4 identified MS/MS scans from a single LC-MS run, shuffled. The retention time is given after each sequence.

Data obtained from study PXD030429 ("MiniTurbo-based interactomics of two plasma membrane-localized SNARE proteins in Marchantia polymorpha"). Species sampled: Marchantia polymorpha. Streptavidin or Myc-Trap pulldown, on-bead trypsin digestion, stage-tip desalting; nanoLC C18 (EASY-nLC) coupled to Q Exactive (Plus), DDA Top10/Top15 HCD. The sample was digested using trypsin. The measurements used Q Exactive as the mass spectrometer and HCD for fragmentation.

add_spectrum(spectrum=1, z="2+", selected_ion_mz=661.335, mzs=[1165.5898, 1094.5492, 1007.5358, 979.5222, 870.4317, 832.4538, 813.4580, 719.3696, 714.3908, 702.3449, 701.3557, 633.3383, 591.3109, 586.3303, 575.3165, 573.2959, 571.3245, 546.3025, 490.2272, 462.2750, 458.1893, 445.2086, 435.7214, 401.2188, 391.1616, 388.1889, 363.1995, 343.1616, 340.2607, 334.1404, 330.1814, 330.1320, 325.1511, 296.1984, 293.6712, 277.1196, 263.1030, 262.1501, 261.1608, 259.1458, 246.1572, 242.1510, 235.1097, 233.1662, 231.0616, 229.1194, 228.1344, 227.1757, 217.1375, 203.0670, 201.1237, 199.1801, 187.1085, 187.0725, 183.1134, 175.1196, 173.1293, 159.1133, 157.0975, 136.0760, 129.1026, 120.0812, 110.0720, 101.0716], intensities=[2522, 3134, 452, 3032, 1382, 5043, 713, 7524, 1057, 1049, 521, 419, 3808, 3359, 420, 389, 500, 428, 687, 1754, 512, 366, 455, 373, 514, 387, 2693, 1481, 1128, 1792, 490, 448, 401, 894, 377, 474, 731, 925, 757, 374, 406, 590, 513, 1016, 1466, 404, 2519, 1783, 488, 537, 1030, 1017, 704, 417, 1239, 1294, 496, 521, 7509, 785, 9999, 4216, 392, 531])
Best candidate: GVADFLQEVTSR - fairly high
Peak assignments: 101.07 -> imm Q, 120.08 -> imm F, 129.10 -> a2, 157.10 -> b2, 173.13 -> internal VT-CO, 175.12 -> y1, 183.11 -> internal VT-H2O, 187.07 -> internal AD, 201.12 -> internal VT, 228.13 -> b3, 229.12 -> internal EV, 233.17 -> internal FL-CO, 235.11 -> internal DF-CO, 242.15 -> internal LQ, 261.16 -> internal FL, 262.15 -> y2, 263.10 -> internal DF, 325.15 -> b4-H2O, 334.14 -> internal ADF, 343.16 -> b4, 363.20 -> y3, 490.23 -> b5, 573.30 -> y5-H2O, 591.31 -> y5, 701.36 -> y6-H2O, 702.34 -> y6-NH3, 719.37 -> y6, 832.45 -> y7, 979.52 -> y8, 1094.55 -> y9, 1165.59 -> y10
Elution time: 85.6 minutes

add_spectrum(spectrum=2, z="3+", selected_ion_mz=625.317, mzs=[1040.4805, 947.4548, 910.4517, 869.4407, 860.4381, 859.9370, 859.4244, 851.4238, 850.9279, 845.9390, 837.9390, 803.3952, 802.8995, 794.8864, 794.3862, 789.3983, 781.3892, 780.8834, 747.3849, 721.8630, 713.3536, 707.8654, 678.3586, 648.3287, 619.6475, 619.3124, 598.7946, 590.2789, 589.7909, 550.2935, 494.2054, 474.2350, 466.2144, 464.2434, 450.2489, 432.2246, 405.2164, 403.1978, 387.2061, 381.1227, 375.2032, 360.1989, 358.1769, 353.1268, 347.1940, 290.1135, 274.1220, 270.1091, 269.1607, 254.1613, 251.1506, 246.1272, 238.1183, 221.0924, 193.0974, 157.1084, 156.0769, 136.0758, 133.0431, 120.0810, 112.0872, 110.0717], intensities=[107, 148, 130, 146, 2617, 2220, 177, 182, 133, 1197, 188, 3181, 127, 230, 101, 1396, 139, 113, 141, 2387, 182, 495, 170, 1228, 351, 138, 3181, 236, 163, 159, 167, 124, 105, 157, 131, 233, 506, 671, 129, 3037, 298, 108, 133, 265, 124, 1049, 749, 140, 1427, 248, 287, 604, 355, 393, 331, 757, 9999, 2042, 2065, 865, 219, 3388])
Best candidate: RPPGREAYPGDVFYLH - high
Peak assignments: 110.07 -> imm H, 112.09 -> imm R-NH3, 120.08 -> imm F, 136.08 -> imm Y, 156.08 -> y1, 251.15 -> y2-H2O, 254.16 -> b2, 269.16 -> y2, 270.11 -> internal PGD, 347.19 -> b6++, 432.22 -> y3, 464.24 -> b8++, 474.24 -> y8++, 589.79 -> b11-H2O++, 590.28 -> b11-NH3++, 598.79 -> b11++, 619.31 -> precursor-H2O+++, 619.65 -> precursor-NH3+++, 648.33 -> b12++, 678.36 -> y5, 713.35 -> b13-NH3++, 721.86 -> b13++, 747.38 -> b7-NH3, 794.39 -> b14-H2O++, 794.89 -> b14-NH3++, 803.40 -> b14++, 850.93 -> b15-H2O++, 851.42 -> b15-NH3++, 859.42 -> y15++, 859.94 -> b15++, 860.44 -> b15++ isotope, 910.45 -> b8-NH3, 947.45 -> y8
Elution time: 65.1 minutes

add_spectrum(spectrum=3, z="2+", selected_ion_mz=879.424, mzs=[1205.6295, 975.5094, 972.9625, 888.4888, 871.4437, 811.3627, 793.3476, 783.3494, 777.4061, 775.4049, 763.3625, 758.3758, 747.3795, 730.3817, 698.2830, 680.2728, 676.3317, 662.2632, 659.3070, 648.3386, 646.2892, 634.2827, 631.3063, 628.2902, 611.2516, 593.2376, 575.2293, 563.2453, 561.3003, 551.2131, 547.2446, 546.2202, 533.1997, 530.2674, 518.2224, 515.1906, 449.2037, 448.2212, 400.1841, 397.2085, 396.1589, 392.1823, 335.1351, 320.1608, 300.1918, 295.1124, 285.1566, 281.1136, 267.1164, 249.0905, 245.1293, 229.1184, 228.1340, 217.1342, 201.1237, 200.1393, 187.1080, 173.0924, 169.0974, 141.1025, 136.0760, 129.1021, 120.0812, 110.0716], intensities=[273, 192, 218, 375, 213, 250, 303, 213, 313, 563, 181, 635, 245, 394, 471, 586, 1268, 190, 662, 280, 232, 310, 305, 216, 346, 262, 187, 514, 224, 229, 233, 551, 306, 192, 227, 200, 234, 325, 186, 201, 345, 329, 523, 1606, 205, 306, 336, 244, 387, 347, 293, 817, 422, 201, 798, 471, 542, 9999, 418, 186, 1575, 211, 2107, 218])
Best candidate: DLYGNIVLSGGTTM(+15.99)FPG - high
Peak assignments: 120.08 -> imm F, 136.08 -> imm Y, 173.09 -> y2, 200.14 -> internal NI-CO, 201.12 -> a2, 217.13 -> internal FP-CO, 228.13 -> internal NI, 229.12 -> b2, 245.13 -> internal FP, 249.09 -> internal TM(+15.99), 267.12 -> internal M(+15.99)F-CO, 285.16 -> internal GNI, 295.11 -> internal M(+15.99)F, 300.19 -> internal VLS, 320.16 -> y3, 335.14 -> internal YGN, 392.18 -> b3, 396.16 -> internal TM(+15.99)F, 448.22 -> internal LYGN, 449.20 -> b4, 546.22 -> b5-NH3, 563.25 -> b5, 648.34 -> a6, 659.31 -> b6-NH3, 676.33 -> b6, 758.38 -> b7-NH3, 775.40 -> b7, 888.49 -> b8, 975.51 -> b9
Elution time: 89.3 minutes

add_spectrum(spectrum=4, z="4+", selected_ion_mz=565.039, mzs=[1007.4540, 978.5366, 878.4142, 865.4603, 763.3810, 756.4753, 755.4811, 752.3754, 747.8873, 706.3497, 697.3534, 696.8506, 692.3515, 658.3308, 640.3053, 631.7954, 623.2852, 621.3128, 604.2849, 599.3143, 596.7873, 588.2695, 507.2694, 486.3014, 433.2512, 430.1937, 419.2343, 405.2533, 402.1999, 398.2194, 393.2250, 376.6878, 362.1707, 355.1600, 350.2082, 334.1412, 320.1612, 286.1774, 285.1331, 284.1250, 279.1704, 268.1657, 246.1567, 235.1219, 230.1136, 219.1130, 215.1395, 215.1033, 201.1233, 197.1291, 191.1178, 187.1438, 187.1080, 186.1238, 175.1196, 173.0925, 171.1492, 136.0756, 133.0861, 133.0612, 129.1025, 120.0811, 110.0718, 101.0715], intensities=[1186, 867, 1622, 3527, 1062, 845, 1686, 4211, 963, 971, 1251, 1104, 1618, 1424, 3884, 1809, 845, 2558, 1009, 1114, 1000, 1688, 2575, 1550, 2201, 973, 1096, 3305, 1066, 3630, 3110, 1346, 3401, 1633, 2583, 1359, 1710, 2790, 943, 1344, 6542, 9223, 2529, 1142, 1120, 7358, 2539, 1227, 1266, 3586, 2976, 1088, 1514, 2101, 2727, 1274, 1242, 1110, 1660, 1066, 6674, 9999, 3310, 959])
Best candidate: LFHPEQLISGKEDAANNFAR - high
Peak assignments: 101.07 -> imm Q, 110.07 -> imm H, 120.08 -> imm F, 175.12 -> y1, 246.16 -> y2, 355.16 -> internal PEQ, 376.69 -> b6++, 393.23 -> y3, 398.22 -> b3, 402.20 -> internal SGKE, 430.19 -> internal GKED, 507.27 -> y4, 588.27 -> y11-NH3++, 596.79 -> y11++, 604.28 -> y5-NH3, 621.31 -> y5, 631.80 -> y12-NH3++, 640.31 -> y12++, 692.35 -> y6, 696.85 -> y13++, 697.35 -> y13++ isotope, 747.89 -> b13++, 752.38 -> b6, 763.38 -> y7, 865.46 -> b7, 878.41 -> y8, 978.54 -> b8, 1007.45 -> y9
Elution time: 72.5 minutes